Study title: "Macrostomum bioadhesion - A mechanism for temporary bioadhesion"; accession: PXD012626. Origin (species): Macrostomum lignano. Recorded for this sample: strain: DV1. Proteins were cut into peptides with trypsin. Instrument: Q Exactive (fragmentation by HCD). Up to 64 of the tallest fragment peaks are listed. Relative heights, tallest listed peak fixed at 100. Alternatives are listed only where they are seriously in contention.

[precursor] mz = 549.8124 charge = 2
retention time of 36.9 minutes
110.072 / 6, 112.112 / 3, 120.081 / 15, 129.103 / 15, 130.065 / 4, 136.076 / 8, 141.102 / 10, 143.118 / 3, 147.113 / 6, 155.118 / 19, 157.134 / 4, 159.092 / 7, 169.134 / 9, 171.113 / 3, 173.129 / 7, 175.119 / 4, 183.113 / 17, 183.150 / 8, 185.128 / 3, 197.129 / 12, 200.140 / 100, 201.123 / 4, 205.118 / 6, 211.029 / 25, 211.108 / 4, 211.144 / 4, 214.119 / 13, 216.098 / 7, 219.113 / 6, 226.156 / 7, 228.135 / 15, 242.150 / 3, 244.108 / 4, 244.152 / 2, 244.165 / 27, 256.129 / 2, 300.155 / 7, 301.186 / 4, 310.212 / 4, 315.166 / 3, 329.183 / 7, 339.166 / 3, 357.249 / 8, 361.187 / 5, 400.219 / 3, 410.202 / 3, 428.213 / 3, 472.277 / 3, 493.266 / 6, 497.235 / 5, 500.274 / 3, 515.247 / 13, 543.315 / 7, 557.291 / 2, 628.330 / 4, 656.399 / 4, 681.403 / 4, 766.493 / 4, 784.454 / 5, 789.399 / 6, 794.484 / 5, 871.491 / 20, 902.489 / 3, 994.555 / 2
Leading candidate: NISGAIADLPK
Probability: 0.99
Molecular formula: C48H83N13O16; Precursor error: +2.0 ppm; Bonds covered: 8 of 10; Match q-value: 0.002; Species: Macrostomum lignano; Measured neutral mass: 1097.610 Da; Stretches of unproven order: N1-I2, G4-A5
Peaks accounted for:
110.072 / 6 (unassigned), 112.112 / 3 (unassigned), 120.081 / 15 (unassigned), 129.103 / 15 (y1-H2O), 130.065 / 4 (unassigned), 136.076 / 8 (unassigned), 141.102 / 10 (unassigned), 143.118 / 3 (unassigned), 147.113 / 6 (y1), 155.118 / 19 (unassigned), 157.134 / 4 (unassigned), 159.092 / 7 (unassigned), 169.134 / 9 (unassigned), 171.113 / 3 (unassigned), 173.129 / 7 (unassigned), 175.119 / 4 (unassigned), 183.113 / 17 (unassigned), 183.150 / 8 (unassigned), 185.128 / 3 (unassigned), 197.129 / 12 (unassigned), 200.140 / 100 (a2), 201.123 / 4 (unassigned), 205.118 / 6 (unassigned), 211.029 / 25 (unassigned), 211.108 / 4 (b2-NH3), 211.144 / 4 (unassigned), 214.119 / 13 (unassigned), 216.098 / 7 (int SGA), 219.113 / 6 (unassigned), 226.156 / 7 (y2-H2O), 228.135 / 15 (b2), 242.150 / 3 (int GAI), 244.108 / 4 (unassigned), 244.152 / 2 (unassigned), 244.165 / 27 (y2), 256.129 / 2 (unassigned), 300.155 / 7 (int IAD), 301.186 / 4 (unassigned), 310.212 / 4 (unassigned), 315.166 / 3 (b3), 329.183 / 7 (int ISGA), 339.166 / 3 (unassigned), 357.249 / 8 (y3), 361.187 / 5 (unassigned), 400.219 / 3 (unassigned), 410.202 / 3 (unassigned), 428.213 / 3 (unassigned), 472.277 / 3 (y4), 493.266 / 6 (unassigned), 497.235 / 5 (unassigned), 500.274 / 3 (unassigned), 515.247 / 13 (unassigned), 543.315 / 7 (y5), 557.291 / 2 (unassigned), 628.330 / 4 (unassigned), 656.399 / 4 (y6), 681.403 / 4 (unassigned), 766.493 / 4 (unassigned), 784.454 / 5 (y8), 789.399 / 6 (unassigned), 794.484 / 5 (unassigned), 871.491 / 20 (y9), 902.489 / 3 (unassigned), 994.555 / 2 (unassigned)